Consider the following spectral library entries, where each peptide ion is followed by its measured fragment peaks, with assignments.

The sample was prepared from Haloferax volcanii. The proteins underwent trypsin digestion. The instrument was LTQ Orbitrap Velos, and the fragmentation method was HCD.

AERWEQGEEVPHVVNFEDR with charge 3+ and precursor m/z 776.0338
- (102.055) 195 imm(E)
- (110.071) 180 imm(H)
- (158.091) 46 y1-NH3
- (166.061) 140
- (175.119) 395 y1
- (187.071) 43 int. GE
- (201.087) 42 b2
- (207.124) 276 int. PH-CO
- (209.139) 115 int. HV-CO
- (235.119) 632 int. PH
- (237.135) 98 int. HV
- (273.119) 58 y2-NH3
- (290.146) 202 y2
- (334.188) 120 int. VPH
- (357.191) 64 b3
- (508.251) 152 y8²⁺
- (549.226) 52 y4-NH3
- (556.779) 89 y9²⁺
- (558.242) 66 b9²⁺
- (566.258) 78 y4
- (663.271) 58 y5-NH3
- (672.310) 148 b5
- (680.301) 220 y5
- (725.336) 52
- (779.368) 699 y6
- (800.370) 117 b6
- (857.394) 125 b7
- (878.436) 660 y7
- (958.447) 74
- (986.435) 286 b8
- (988.425) 41
- (1015.496) 302 y8
- (1061.472) 48
- (1087.483) 367 a9
- (1095.536) 52
- (1112.548) 467 y9
- (1115.473) 999 b9
- (1186.551) 357 a10
- (1214.542) 349 b10
- (1851.205) 50
Confidence in the match: 99%

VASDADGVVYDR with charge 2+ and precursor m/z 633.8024
- (110.071) 58
- (131.082) 45 int. AS-CO
- (143.118) 619 a2
- (157.061) 55
- (158.093) 35 y1-NH3
- (159.076) 110 int. AS
- (171.113) 395 b2
- (175.072) 69 int. SD-CO
- (175.119) 508 y1
- (187.072) 38 int. DA
- (203.066) 176 int. SD
- (256.093) 145 int. ASD-H2O
- (256.167) 42 int. GVV
- (258.145) 49 b3
- (272.124) 57 int. DGV
- (273.119) 124 y2-NH3
- (274.103) 178 int. ASD
- (290.146) 51 y2
- (297.156) 43
- (302.098) 40 int. DAD
- (343.159) 47 int. ADGV
- (389.133) 55 int. SDAD
- (430.191) 37
- (436.183) 147 y3-NH3
- (453.210) 189 y3
- (458.188) 39
- (517.228) 46
- (535.250) 40 y4-NH3
- (545.219) 43
- (552.278) 349 y4
- (651.348) 88 y5
- (708.367) 999 y6
- (805.402) 37
- (823.394) 467 y7
- (894.431) 506 y8
- (1009.460) 216 y9
- (1078.471) 40 y10-H2O
- (1096.490) 561 y10
- (1149.533) 44
- (1167.529) 254 y11
Confidence in the match: 99%